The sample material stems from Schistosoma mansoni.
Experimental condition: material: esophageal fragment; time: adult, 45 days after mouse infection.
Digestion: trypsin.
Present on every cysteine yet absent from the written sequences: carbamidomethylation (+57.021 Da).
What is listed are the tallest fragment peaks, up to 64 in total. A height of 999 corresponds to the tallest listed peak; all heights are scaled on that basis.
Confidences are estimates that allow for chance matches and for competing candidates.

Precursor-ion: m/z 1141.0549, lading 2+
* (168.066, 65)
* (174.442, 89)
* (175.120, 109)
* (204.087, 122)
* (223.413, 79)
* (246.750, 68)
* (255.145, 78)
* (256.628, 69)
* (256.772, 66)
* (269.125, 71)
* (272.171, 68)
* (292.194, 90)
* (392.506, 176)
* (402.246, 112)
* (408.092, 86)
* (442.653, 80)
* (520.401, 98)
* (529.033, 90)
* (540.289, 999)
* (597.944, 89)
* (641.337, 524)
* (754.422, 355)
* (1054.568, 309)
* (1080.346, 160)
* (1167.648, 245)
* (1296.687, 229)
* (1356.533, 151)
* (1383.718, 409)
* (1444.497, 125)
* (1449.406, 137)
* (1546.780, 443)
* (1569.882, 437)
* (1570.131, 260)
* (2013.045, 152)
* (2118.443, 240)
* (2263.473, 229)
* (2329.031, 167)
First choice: LTDEEFYSELNSVITPGNPR (confidence 0.99)
Modifications: none
Formula: C100H153N25O36
Calculated mass: 2280.0910 Da
Error: +1.9 ppm
Share of listed intensity explained: 53%
Taxon: Schistosoma mansoni
Observed mass: 2280.095 Da
Stretches of unproven order: L1-F6, N11-V13, P16-N18
Peaks accounted for:
* (168.066, 65) [unknown]
* (174.442, 89) [unknown]
* (175.120, 109) [y1+]
* (204.087, 122) [unknown]
* (223.413, 79) [unknown]
* (246.750, 68) [unknown]
* (255.145, 78) [y2-NH3+]
* (256.628, 69) [unknown]
* (256.772, 66) [unknown]
* (269.125, 71) [internal PGN]
* (272.171, 68) [y2+]
* (292.194, 90) [unknown]
* (392.506, 176) [unknown]
* (402.246, 112) [unknown]
* (408.092, 86) [unknown]
* (442.653, 80) [unknown]
* (520.401, 98) [unknown]
* (529.033, 90) [unknown]
* (540.289, 999) [y5+]
* (597.944, 89) [unknown]
* (641.337, 524) [y6+]
* (754.422, 355) [y7+]
* (1054.568, 309) [y10+]
* (1080.346, 160) [unknown]
* (1167.648, 245) [y11+]
* (1296.687, 229) [y12+]
* (1356.533, 151) [unknown]
* (1383.718, 409) [y13+]
* (1444.497, 125) [unknown]
* (1449.406, 137) [unknown]
* (1546.780, 443) [y14+]
* (1569.882, 437) [unknown]
* (1570.131, 260) [unknown]
* (2013.045, 152) [unknown]
* (2118.443, 240) [unknown]
* (2263.473, 229) [unknown]
* (2329.031, 167) [unknown]